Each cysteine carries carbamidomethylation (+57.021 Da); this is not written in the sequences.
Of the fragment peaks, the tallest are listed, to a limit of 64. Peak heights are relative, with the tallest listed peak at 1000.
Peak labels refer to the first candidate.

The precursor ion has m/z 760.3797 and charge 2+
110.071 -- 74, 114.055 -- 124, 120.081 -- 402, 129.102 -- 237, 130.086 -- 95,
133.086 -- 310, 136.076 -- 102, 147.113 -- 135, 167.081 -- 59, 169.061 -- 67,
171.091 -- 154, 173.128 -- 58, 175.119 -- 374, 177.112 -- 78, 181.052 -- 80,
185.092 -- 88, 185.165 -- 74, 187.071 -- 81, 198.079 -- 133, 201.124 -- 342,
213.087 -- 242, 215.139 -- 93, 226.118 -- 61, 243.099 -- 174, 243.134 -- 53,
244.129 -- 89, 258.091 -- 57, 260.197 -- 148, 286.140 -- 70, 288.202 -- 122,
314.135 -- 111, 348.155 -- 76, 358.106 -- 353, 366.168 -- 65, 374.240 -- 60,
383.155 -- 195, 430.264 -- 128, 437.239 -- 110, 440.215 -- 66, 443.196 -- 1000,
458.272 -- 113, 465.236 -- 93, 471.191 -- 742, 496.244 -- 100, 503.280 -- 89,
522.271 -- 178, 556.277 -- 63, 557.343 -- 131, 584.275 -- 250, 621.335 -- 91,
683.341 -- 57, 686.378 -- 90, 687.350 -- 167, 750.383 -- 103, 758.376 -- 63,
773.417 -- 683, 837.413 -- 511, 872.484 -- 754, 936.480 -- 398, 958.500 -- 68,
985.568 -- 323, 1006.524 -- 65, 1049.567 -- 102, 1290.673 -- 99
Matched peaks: y1+ = 175.12 | y2+ = 288.20 | y4+ = 522.27 | y5+ = 621.34 | y6+ = 750.38 | y7+ = 837.41 | y8+ = 936.48 | y9+ = 1049.57 | b3+ = 358.11 | b4+ = 471.19 | b5+ = 584.28 | b6+ = 683.34 | y4-CH4SO+ = 458.27 | y5-CH4SO+ = 557.34 | y7-CH4SO+ = 773.42 | y8-CH4SO+ = 872.48 | y9-CH4SO+ = 985.57 | a4+ = 443.20 | a5+ = 556.28
Sequences that fit: {"[Gln->pyro-Glu]-QMDIIVSEVSM[Oxidation]IR": "99%"}
Chemical formula: C64H110N16O22S2; Precursor mass error: +1.7 ppm; Bond coverage: 9 of 12

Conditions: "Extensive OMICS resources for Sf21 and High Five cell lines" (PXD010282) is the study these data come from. The study covers Spodoptera frugiperda and Trichoplusia ni. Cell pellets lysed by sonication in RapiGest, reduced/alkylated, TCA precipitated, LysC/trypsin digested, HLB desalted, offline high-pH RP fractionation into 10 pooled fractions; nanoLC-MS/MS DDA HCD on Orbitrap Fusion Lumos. The sample: strain: Sf21; material: cells; extract: tryptic peptides, high pH reversed-phase prefractionated; method: MaxQuant Andromeda peak list, HCD FTMS. The proteins were cleaved with trypsin. Peaks come from MaxQuant's processed lists, in which most multiply charged fragments are given as 1+.